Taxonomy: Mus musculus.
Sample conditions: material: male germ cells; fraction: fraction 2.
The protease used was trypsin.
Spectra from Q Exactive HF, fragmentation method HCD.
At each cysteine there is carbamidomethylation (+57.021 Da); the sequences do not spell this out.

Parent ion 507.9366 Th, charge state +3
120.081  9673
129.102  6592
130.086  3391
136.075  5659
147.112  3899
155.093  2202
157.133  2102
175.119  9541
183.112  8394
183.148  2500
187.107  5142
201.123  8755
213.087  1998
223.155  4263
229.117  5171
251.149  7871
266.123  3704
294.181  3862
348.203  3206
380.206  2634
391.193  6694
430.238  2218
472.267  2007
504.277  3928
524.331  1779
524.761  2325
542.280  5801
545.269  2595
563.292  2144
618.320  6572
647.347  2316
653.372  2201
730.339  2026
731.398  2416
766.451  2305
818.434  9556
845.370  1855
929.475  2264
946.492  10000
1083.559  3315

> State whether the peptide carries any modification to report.
No, there is none to report.

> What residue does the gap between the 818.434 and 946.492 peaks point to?
The gap is 128.058, which matches glutamine (Q), residue mass 128.059.

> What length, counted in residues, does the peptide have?
13 amino acid residues.

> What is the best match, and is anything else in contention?
LDPLHQSLNLSER
Reliability: confident

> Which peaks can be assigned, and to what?
175.12 → y1
391.19 → y3
504.28 → y4
618.32 → y5
731.40 → y6
818.43 → y7
946.49 → y8
1083.56 → y9
542.28 → y9 2+
647.35 → y11 2+
229.12 → b2
929.48 → y8-NH3
201.12 → a2
213.09 → int DP
223.16 → int LH-CO
251.15 → int LH
266.12 → int HQ
348.20 → int PLH
563.29 → int PLHQS

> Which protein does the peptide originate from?
Sentrin-specific protease 7 (Senp7, Q8BUH8), residues 143 to 155.

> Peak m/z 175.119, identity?
mz=175.119; ion=y1; description=the last residue (R), charge 1+

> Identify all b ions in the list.
b2.

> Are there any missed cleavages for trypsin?
Missed sites: 0.